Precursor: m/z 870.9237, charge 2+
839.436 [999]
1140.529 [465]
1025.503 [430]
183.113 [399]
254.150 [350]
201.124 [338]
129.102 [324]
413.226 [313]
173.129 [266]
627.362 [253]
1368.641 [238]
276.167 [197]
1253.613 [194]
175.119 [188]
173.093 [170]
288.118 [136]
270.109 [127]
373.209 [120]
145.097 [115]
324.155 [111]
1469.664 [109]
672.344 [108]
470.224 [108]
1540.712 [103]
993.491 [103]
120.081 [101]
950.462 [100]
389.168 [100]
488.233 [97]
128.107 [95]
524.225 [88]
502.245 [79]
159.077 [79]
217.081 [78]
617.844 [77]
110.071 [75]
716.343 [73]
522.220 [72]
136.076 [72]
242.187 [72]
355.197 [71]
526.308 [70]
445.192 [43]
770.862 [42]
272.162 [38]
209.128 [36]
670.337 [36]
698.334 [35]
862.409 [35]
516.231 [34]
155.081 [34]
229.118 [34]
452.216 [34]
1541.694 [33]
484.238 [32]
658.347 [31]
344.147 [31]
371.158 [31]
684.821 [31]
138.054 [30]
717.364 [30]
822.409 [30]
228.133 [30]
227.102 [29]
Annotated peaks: 175.119 [y1], 276.167 [y2], 413.226 [y3], 526.308 [y4], 627.362 [y5], 839.436 [y7], 1025.503 [y8], 1140.529 [y9], 1253.613 [y10], 1368.641 [y11], 684.821 [y11++], 1540.712 [y13], 770.862 [y13++], 201.124 [b2], 272.162 [b3], 373.209 [b4], 488.233 [b5], 716.343 [b7], 822.409 [y7-NH3], 183.113 [b2-H2O], 254.150 [b3-H2O], 355.197 [b4-H2O], 470.224 [b5-H2O], 698.334 [b7-H2O], 173.129 [a2], 862.409 [precursor-NH3++], 145.097 [internal-TA-CO], 155.081 [internal-TA-H2O], 173.093 [internal-TA], 217.081 [internal-TD], 229.118 [internal-DL], 270.109 [internal-ATD-H2O], 288.118 [internal-ATD], 344.147 [internal-DLD], 389.168 [internal-TATD], 445.192 [internal-TDLD], 110.071 [imm(H)]
Likeliest peptide: VTATDLDE[Carbamidomethyl]PDTLHTR, probability 0.90
Modified residues: carbamidomethylation on E8; Formula: C72H117N21O29; Mass error: +0.1 ppm; Explained intensity: 76%; Backbone bonds with an ion: 12 of 14; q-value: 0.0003; From protein: Desmocollin-1 (DSC1, Q08554); Protein positions: 264-278; Protein's organism: Homo sapiens; Neutral mass: 1739.833 Da; Order not shown by the fragments: V1-T2, P9-D10

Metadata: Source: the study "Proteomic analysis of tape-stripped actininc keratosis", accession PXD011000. The sample was obtained from Homo sapiens. Tape-stripped stratum corneum; RapiGest extraction with sonication and heating, TCEP reduction, iodoacetamide alkylation, trypsin digestion, Oasis HLB desalting; label-free LC-MS/MS on Q Exactive. Protease: trypsin. MS2 spectra: HCD, acquired on Q Exactive.